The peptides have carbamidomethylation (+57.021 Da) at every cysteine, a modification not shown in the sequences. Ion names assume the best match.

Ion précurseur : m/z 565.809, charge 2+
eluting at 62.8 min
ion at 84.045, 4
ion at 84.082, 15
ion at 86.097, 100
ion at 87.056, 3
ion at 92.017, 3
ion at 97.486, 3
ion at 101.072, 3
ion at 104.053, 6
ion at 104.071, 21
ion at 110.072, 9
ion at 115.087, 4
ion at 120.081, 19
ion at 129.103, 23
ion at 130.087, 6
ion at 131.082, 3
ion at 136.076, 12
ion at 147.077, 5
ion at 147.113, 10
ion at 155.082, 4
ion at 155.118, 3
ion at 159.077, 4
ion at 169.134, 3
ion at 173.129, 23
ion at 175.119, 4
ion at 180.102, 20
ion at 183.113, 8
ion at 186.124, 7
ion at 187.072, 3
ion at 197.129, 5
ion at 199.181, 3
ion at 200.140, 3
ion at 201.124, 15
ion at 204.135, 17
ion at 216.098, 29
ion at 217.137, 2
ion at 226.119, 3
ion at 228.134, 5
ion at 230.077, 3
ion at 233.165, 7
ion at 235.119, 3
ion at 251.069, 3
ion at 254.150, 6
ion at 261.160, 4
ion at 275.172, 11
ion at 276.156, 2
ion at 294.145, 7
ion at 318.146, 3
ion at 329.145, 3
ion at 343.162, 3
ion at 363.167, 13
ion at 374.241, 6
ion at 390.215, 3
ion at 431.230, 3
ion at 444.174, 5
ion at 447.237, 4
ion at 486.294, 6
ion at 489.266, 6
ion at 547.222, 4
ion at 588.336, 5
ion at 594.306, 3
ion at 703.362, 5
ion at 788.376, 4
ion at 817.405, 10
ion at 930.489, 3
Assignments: 147.113 (y1 +K); 204.135 (y2 +G); 275.172 (y3 +A); 374.241 (y4 +V); 489.266 (y5 +D); 588.336 (y6 +V); 703.362 (y7 +D); 817.405 (y8 +N); 930.489 (y9 +I); 201.124 (b2 +LS); 129.103 (y1-H2O); 130.087 (y1-NH3); 186.124 (y2-H2O); 183.113 (b2-H2O); 173.129 (a2); 200.140 (internal-IN-CO); 228.134 (internal-IN); 230.077 (internal-ND); 329.145 (internal-NDV); 343.162 (internal-IND); 444.174 (internal-NDVD); 84.082 (immonium K-NH3); 86.097 (immonium L/I); 87.056 (immonium N)
Peptide candidates: {"LSINDVDVAGK": "99%"}
PTMs: none | Formula: C48H83N13O18 | Explained intensity: 54% | Precursor neutral mass: 1129.603 Da | Stretches of unproven order: L1-S2

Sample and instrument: Experimental condition: organism: Montipora capitata; material: coral tissue and skeletal matrix. Proteolysis: trypsin. Spectra from Q Exactive, fragmentation method HCD.